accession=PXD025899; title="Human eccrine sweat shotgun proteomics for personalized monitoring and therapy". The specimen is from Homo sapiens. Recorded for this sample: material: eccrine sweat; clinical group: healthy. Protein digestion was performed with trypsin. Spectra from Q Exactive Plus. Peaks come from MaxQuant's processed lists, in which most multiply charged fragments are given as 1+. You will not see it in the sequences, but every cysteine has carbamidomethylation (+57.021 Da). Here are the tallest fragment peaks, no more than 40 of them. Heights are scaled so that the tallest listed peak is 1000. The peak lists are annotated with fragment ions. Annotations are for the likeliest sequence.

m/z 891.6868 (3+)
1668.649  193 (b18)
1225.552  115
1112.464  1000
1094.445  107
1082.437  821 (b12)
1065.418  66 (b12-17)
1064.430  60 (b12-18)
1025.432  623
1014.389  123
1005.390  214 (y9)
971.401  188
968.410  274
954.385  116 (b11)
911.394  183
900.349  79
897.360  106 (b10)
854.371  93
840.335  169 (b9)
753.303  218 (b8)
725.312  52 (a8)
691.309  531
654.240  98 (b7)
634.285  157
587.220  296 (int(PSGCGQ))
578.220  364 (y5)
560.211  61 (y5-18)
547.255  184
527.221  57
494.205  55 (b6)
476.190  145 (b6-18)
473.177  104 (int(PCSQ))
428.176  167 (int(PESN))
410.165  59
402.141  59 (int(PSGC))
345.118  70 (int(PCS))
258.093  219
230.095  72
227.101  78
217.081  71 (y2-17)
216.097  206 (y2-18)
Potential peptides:
  GGQGHGCVSGGQPSGCGQPESNPCSQS: 90%
PTMs: only the fixed ones
Calculated monoisotopic mass: 2672.0398 Da
Precursor error: -0.5 ppm
Matched intensity: 47%
Bond coverage: 9 of 26
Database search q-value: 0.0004
Protein match: Filaggrin-2 (FLG2, Q5D862)
Location: 323-349
Species: Homo sapiens
Observed mass: 2672.039 Da
Peptide ends: one end was not made by the enzyme